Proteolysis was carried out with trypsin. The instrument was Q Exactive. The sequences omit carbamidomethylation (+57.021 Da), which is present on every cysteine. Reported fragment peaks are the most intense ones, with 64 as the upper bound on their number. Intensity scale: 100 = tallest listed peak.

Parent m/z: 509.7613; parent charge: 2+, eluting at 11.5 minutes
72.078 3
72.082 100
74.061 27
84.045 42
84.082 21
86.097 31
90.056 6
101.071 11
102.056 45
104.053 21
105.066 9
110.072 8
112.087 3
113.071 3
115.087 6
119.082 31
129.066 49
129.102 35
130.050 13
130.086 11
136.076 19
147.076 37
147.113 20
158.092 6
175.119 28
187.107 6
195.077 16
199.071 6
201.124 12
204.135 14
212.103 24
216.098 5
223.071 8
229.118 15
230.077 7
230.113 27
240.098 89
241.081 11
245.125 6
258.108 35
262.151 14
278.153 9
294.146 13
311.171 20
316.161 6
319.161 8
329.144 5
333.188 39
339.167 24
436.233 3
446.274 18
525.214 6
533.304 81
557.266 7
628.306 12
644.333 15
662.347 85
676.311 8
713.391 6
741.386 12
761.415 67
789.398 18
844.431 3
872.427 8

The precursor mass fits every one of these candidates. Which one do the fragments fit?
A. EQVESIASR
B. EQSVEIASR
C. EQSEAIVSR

Select A (EQVESIASR).

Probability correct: 99%
Fragment annotation:
- V immonium, 72.082
- b2-H2O, 240.098
- y6, 662.347
- y5, 533.304
- y7, 761.415
- a1, 102.056
- E-H2O immonium, 84.045
- y3, 333.188
- b2, 258.108
- L/I immonium, 86.097
- y1, 175.119
- a2, 230.113
- b3-H2O, 339.167
- y4, 446.274
- y6-H2O, 644.333
- int. VE, 229.118
- y2, 262.151
- int. SI, 201.124
- b2-NH3, 241.081
- Q immonium, 101.071
- y3-NH3, 316.161
- y1-NH3, 158.092
- y2-NH3, 245.125
- R-NH3 immonium, 112.087
- y8-H2O(2+), 436.233